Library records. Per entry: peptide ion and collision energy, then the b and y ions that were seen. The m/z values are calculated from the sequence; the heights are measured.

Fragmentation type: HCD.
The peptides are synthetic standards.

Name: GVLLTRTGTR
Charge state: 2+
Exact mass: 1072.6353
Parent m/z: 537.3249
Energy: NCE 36
	157.10 ... 462 "b2"
	175.12 ... 606 "y1"
	270.18 ... 999 "b3"
	295.67 ... 43 "y5^2"
	333.19 ... 155 "y3"
	371.23 ... 195 "b7^2"
	383.27 ... 56 "b4"
	402.74 ... 54 "y7^2"
	434.24 ... 468 "y4"
	459.28 ... 234 "y8^2"
	484.31 ... 144 "b5"
	508.81 ... 30 "y9^2"
	640.41 ... 54 "b6"
	691.38 ... 59 "y6"
	741.46 ... 66 "b7"
	798.48 ... 108 "b8"
	804.47 ... 58 "y7"
	899.53 ... 241 "b9"
	917.55 ... 307 "y8"
//

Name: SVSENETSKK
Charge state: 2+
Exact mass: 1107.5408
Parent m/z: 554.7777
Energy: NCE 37
	147.11 ... 79 "y1"
	187.11 ... 390 "b2"
	274.14 ... 48 "b3"
	275.21 ... 82 "y2"
	353.69 ... 18 "y6^2"
	362.24 ... 143 "y3"
	418.21 ... 9 "y7^2"
	461.73 ... 183 "y8^2"
	463.29 ... 170 "y4"
	511.26 ... 29 "y9^2"
	592.33 ... 86 "y5"
	646.27 ... 6 "b6"
	706.37 ... 292 "y6"
	835.42 ... 121 "y7"
	922.45 ... 999 "y8"
	1021.52 ... 9 "y9"
//

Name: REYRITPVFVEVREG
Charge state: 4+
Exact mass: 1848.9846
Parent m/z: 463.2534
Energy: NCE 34
	286.15 ... 39 "b2"
	303.16 ... 43 "b4^2"
	359.70 ... 29 "b5^2"
	361.18 ... 59 "y3"
	388.22 ... 84 "b9^3"
	410.23 ... 507 "b6^2"
	458.75 ... 59 "b7^2"
	460.25 ... 536 "y4"
	508.29 ... 999 "b8^2"
	581.82 ... 705 "b9^2"
	589.29 ... 832 "y5"
	631.36 ... 83 "b10^2"
	688.36 ... 341 "y6"
	695.88 ... 39 "b11^2"
	835.43 ... 115 "y7"
//

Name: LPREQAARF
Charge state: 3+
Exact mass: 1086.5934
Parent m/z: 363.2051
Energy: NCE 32
	166.09 ... 96 "y1"
	322.19 ... 21 "y2"
	393.22 ... 65 "y3"
	439.24 ... 101 "y7^2"
	464.26 ... 91 "y4"
	487.76 ... 999 "y8^2"
	592.32 ... 58 "y5"
	721.36 ... 106 "y6"
//

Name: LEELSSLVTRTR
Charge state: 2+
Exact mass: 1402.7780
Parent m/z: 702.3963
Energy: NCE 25
	175.12 ... 182 "y1"
	243.13 ... 166 "b2"
	276.17 ... 65 "y2"
	372.18 ... 170 "b3"
	416.75 ... 23 "y7^2"
	460.27 ... 38 "y8^2"
	485.26 ... 37 "b4"
	516.81 ... 403 "y9^2"
	533.32 ... 49 "y4"
	572.29 ... 26 "b5"
	581.33 ... 999 "y10^2"
	632.38 ... 43 "y5"
	645.85 ... 136 "y11^2"
	745.47 ... 33 "y6"
	772.41 ... 27 "b7"
	832.50 ... 40 "y7"
	871.48 ... 40 "b8"
	919.53 ... 95 "y8"
	1128.63 ... 70 "b10"
	1161.66 ... 34 "y10"
	1229.67 ... 153 "b11"
//

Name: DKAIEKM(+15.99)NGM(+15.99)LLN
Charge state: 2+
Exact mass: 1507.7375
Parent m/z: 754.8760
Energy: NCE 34
	133.06 ... 622 "y1"
	244.13 ... 860 "b2"
	246.14 ... 475 "y2"
	315.17 ... 999 "b3"
	359.23 ... 58 "y3"
	428.25 ... 569 "b4"
	502.25 ... 84 "b9^2"
	506.26 ... 29 "y4"
	557.29 ... 285 "b5"
	563.29 ... 28 "y5"
	575.77 ... 328 "b10^2"
	632.31 ... 304 "b11^2"
	685.39 ... 106 "b6"
	688.85 ... 84 "b12^2"
	697.36 ... 45 "y12^2"
	832.42 ... 41 "b7"
	946.47 ... 102 "b8"
	952.46 ... 64 "y8"
	1003.49 ... 40 "b9"
	1081.50 ... 96 "y9"
	1150.52 ... 74 "b10"
	1194.59 ... 53 "y10"
//

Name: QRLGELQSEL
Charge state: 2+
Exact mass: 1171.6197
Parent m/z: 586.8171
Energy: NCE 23
	132.10 ... 241 "y1"
	261.14 ... 172 "y2"
	285.17 ... 162 "b2"
	348.18 ... 382 "y3"
	413.23 ... 323 "b7^2"
	455.27 ... 165 "b4"
	456.75 ... 265 "b8^2"
	476.24 ... 122 "y4"
	521.27 ... 999 "b9^2"
	584.32 ... 177 "b5"
	589.32 ... 96 "y5"
	697.40 ... 319 "b6"
	825.46 ... 903 "b7"
	888.47 ... 126 "y8"
	912.49 ... 353 "b8"
	1041.53 ... 315 "b9"
//